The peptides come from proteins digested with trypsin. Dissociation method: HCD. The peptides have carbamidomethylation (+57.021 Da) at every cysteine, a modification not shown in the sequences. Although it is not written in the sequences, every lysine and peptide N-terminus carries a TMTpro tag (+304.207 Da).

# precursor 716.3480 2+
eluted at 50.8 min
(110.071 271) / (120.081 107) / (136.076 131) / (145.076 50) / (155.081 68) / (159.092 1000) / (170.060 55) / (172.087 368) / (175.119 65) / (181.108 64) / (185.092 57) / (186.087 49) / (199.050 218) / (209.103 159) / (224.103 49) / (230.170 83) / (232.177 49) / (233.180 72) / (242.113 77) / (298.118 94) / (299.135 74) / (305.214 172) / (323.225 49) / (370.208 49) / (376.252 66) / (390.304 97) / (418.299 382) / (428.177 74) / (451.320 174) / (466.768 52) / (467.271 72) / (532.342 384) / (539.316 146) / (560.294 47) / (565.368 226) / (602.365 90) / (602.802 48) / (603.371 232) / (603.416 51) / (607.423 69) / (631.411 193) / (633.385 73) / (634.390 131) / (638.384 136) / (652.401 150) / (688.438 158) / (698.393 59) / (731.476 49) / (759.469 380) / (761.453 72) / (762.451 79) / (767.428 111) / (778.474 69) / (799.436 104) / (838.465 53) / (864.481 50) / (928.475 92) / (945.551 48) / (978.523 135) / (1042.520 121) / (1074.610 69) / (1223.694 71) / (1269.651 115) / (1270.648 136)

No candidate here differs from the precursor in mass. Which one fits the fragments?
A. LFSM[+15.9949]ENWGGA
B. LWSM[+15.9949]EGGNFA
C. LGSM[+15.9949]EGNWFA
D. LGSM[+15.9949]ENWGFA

Answer: A
Series b and y, matched ions: 6 for A, 1 for B, 1 for C and 1 for D.

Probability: 0.99
Matched peaks: 418.299 b1 +L | 565.368 b2 +F | 652.401 b3 +S | 799.436 b4 +M[+15.9949] | 928.475 b5 +E | 1042.520 b6 +N | 186.087 y3-H2O | 634.390 b3-H2O | 864.481 b5-CH4SO | 978.523 b6-CH4SO | 390.304 a1 | 120.081 imm(F) | 159.092 imm(W) | 305.214 whole tag